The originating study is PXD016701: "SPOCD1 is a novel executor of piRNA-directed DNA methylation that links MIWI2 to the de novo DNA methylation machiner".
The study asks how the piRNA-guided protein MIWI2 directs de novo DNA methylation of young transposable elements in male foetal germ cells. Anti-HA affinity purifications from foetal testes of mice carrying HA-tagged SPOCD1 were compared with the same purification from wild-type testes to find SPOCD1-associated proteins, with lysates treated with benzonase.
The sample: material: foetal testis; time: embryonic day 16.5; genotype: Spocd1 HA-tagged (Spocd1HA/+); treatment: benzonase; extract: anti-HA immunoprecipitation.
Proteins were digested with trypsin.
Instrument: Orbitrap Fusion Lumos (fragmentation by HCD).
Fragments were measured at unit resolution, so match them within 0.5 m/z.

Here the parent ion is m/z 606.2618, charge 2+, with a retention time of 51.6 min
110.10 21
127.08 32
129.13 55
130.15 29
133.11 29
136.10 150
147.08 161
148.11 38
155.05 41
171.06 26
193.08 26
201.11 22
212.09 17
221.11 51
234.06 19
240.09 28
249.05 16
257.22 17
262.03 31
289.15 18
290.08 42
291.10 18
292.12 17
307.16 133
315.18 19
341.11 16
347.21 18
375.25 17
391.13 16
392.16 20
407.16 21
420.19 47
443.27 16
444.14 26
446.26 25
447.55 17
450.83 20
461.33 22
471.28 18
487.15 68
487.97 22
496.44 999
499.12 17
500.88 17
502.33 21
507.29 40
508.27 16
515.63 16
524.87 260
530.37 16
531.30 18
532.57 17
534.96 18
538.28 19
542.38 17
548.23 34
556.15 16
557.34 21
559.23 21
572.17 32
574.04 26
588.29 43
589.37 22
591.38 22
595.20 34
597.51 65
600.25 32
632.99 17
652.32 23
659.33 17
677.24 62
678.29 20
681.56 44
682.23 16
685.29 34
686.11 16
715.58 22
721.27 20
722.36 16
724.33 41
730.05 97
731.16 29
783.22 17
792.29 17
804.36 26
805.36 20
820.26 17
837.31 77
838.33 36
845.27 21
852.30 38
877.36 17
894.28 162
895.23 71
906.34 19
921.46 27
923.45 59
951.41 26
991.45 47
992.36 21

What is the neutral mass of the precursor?
1210.509 Da, the result of (m/z minus 1.00728) times 2.

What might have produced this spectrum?
YGPGC[Carbamidomethyl]EQIC[Carbamidomethyl]K
Confidence in the match: near certain

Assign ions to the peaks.
496.44  y8²⁺
524.87  y9²⁺
894.28  y7
147.08  y1
307.16  y2
837.31  y6
895.23  y7 isotope
677.24  y5
129.13  y1-H2O
221.11  b2
420.19  y3
991.45  y8
838.33  y6 isotope
548.23  y4
193.08  a2
992.36  y8 isotope
678.29  y5 isotope

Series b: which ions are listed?
b2.

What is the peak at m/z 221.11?
m/z 221.11 corresponds to b2, i.e. the first 2 residues (YG), charge 1+.

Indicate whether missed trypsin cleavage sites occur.
No, none.